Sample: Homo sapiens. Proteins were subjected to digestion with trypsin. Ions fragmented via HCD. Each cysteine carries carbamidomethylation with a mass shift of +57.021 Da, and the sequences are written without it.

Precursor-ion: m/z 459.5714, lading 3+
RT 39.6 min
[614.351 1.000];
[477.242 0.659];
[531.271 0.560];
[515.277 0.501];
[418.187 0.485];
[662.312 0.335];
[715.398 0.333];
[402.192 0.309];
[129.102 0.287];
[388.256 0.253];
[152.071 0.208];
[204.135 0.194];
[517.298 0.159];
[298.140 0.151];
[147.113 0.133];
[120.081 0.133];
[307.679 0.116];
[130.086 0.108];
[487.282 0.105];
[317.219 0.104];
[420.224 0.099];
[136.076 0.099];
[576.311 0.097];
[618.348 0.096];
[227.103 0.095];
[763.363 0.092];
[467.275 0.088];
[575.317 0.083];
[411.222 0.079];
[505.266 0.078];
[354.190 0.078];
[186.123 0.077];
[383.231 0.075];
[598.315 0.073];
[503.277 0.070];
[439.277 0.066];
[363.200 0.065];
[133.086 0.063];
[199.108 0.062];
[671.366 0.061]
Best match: RM[+15.9949]NLMTPEALGK - weak; or RMNLM[+15.9949]TPEALGK - weak
Source protein: Exocyst complex component 8 (EXOC8, Q8IYI6); Protein's organism: Homo sapiens
Assignments (best match):
y6	614.351
b4	531.271
b3	418.187
b5	662.312
y7	715.398
y1-18	129.102
y4	388.256
y2	204.135
y5	517.298
int PEA	298.140
y1	147.113
y6^2	307.679
y1-17	130.086
y3	317.219
int PE	227.103
b6	763.363
b4-64	467.275
int PEAL	411.222
b3-64	354.190
y2-18	186.123
b5-64	598.315
a4	503.277
int TP	199.108